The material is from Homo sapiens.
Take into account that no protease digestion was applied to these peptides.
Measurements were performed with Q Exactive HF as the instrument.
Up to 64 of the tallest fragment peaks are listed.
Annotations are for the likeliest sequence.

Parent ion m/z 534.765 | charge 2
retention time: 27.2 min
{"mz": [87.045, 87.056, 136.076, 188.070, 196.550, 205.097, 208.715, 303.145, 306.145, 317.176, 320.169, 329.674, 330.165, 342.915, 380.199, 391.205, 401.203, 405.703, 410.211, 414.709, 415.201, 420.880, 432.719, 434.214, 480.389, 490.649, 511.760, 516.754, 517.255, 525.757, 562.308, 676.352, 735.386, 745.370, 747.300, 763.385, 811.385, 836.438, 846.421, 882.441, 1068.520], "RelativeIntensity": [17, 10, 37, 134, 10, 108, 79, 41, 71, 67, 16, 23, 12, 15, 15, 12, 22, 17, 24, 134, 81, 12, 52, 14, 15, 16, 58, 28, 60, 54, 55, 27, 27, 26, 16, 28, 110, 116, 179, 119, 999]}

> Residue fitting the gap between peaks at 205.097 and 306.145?
Observed difference: 101.048. Matching residue: threonine (T). Residue mass: 101.048.

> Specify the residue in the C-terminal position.
Residue: tryptophan (W).

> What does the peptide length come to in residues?
It has 9 residues.

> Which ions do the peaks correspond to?
y1 +W 205.097, y2 +T 306.145, b2 +YR 320.169, b4 +GG 434.214, b5 +K 562.308, b6 +N 676.352, b7 +S 763.385, b8²⁺ +T 432.719, b2-NH3 303.145, b6-H2O²⁺ 329.674, b6-NH3²⁺ 330.165, b7-H2O 745.370, b8-H2O 846.421, a7 735.386, precursor-H2O²⁺ 525.757, precursor 1068.520, immonium N 87.056, immonium Y 136.076

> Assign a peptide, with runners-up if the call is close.
YRGGKNSTW
Probability correct: 99%
Not ruled out: none

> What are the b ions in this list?
b2, b4, b5, b6, b7 and b8.

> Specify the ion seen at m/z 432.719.
At m/z 432.719 the ion is b8²⁺, which denotes the first 8 residues (YRGGKNST), charge 2+.